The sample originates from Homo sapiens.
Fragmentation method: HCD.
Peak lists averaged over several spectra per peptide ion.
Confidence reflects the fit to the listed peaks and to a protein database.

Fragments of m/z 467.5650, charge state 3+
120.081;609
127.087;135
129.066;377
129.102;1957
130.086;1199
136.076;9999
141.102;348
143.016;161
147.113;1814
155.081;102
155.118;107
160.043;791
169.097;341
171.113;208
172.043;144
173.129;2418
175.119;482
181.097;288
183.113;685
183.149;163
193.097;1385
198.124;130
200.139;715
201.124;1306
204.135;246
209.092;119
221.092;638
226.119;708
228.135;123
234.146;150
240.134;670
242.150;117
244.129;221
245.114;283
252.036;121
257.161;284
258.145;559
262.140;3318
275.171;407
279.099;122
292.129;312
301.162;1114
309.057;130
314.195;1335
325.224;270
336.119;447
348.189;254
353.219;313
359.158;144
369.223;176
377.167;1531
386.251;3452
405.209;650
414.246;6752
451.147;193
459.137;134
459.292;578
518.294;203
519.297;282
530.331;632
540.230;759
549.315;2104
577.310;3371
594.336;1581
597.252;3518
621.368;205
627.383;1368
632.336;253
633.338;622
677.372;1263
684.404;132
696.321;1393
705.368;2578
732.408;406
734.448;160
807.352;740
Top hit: RSGIYQVGYDDK
Estimated probability: 0.99
Also possible: none close
Modifications: none
Molecular formula: C61H93N17O21
Explained intensity: 73%
Backbone bonds with an ion: 9 of 11
Taxon: Homo sapiens
Stretches of unproven order: R1-G3
Labelled peaks: 147.113 y1; 262.140 y2; 377.167 y3; 540.230 y4; 597.252 y5; 696.321 y6; 301.162 b3; 414.246 b4; 577.310 b5; 705.368 b6; 129.102 y1-H2O; 130.086 y1-NH3; 244.129 y2-H2O; 245.114 y2-NH3; 359.158 y3-H2O; 807.352 y7-NH3; 386.251 a4; 549.315 a5; 677.372 a6; 171.113 internal GI; 193.097 internal GY-CO; 200.139 internal QV-CO; 221.092 internal GY; 228.135 internal QV; 240.134 internal SGI-H2O; 258.145 internal SGI; 279.099 internal YD; 292.129 internal YQ; 336.119 internal GYD; 405.209 internal IYQ; 451.147 internal GYDD; 136.076 Imm-Y